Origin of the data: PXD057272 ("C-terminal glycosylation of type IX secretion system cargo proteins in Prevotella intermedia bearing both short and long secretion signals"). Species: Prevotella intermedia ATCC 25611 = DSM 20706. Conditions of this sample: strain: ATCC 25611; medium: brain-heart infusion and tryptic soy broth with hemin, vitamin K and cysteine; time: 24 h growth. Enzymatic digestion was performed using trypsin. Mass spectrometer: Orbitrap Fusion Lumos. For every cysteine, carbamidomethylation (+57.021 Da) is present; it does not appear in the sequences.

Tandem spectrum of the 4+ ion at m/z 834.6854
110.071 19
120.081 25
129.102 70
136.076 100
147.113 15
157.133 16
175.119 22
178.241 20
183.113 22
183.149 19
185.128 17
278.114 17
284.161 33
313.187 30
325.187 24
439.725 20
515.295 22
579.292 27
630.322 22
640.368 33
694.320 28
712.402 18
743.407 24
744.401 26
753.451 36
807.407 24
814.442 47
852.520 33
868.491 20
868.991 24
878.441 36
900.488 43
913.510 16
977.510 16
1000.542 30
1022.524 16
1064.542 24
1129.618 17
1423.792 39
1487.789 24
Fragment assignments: immonium Y at 136.076, AI-CO internal at 157.133, y1 at 175.119, b2 at 183.113, AI internal at 185.128, YN internal at 278.114, b3 at 284.161, PSK internal at 313.187, PIN internal at 325.187, y7²⁺ at 439.725, y4-CH4SO at 515.295, y4 at 579.292, y11-H2O²⁺ at 630.322, b6 at 640.368, y5 at 694.320, y13-CH4SO²⁺ at 712.402, y6-CH4SO at 743.407, y13²⁺ at 744.401, b7 at 753.451, y6 at 807.407, y7-CH4SO at 814.442, b8 at 852.520, y16-CH4SO²⁺ at 868.491, y16-CH4SO²⁺ 13C at 868.991, y7 at 878.441, y16²⁺ at 900.488, y8-CH4SO at 913.510, y8 at 977.510, y9-CH4SO at 1000.542, y18²⁺ at 1022.524, y9 at 1064.542, b10 at 1129.618, y13-CH4SO at 1423.792, y13 at 1487.789
Top hit: [Delta:H(2)C(2)]-VGTIKDIVYNYEDPSKPINVSVAIDKEM[Oxidation]R (85%)
Modified residues: an acetaldehyde adduct on the N-terminus and oxidation on M28; Theoretical neutral mass: 3334.7119 Da; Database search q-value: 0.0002; Precursor neutral mass: 3334.712 Da